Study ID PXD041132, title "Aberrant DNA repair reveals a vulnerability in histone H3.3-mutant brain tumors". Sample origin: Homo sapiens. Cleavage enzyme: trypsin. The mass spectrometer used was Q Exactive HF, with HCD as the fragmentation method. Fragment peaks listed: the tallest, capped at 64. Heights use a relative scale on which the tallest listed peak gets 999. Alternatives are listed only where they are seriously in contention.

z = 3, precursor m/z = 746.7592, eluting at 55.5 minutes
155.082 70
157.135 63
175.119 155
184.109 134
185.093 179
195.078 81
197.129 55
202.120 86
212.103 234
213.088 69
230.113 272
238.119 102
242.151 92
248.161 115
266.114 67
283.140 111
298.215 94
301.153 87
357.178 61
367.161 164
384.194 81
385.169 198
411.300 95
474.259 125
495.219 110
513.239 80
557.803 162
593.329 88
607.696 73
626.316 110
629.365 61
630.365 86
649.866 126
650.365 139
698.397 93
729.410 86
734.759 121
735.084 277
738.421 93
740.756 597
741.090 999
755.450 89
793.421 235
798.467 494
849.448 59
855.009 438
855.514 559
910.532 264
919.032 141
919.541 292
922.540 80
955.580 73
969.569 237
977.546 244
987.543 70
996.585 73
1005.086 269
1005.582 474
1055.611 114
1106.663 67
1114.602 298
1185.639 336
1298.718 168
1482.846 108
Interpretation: QTATQLLK[Propionyl]LAHK[Propionyl]YRPETK
Assignment confidence: strong
Other contenders: none found
Chemical formula: C101H168N28O29; Share of listed intensity explained: 81%; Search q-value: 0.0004; Organism: Homo sapiens; Observed mass: 2237.256 Da; Order not fixed by the main ion series: P15-E16, T17-K18
Ion assignments:
* 202.120 = a2
* 212.103 = b2-H2O
* 213.088 = b2-NH3
* 230.113 = b2
* 242.151 = internal QL
* 248.161 = y2
* 283.140 = b3-H2O
* 298.215 = internal LK[Propionyl]
* 301.153 = b3
* 384.194 = b4-H2O
* 385.169 = b4-NH3
* 411.300 = internal LLK[Propionyl]
* 474.259 = y4
* 513.239 = b5-NH3
* 557.803 = y8^2+
* 593.329 = y9^2+
* 626.316 = b6-NH3
* 630.365 = y5
* 649.866 = y10^2+
* 650.365 = y10^2+ isotope
* 738.421 = b7-H2O
* 740.756 = p-H2O^3+
* 741.090 = p-NH3^3+
* 793.421 = y6
* 798.467 = y12^2+
* 855.009 = y13^2+
* 855.514 = y13^2+ isotope
* 910.532 = y14-NH3^2+
* 919.032 = y14^2+
* 919.541 = y14^2+ isotope
* 922.540 = b8-H2O
* 969.569 = y15^2+
* 977.546 = y7
* 987.543 = b16-NH3^2+
* 996.585 = y16-NH3^2+
* 1005.086 = y16^2+
* 1005.582 = y16^2+ isotope
* 1055.611 = y17^2+
* 1106.663 = b10-H2O
* 1114.602 = y8
* 1185.639 = y9
* 1298.718 = y10
* 1482.846 = y11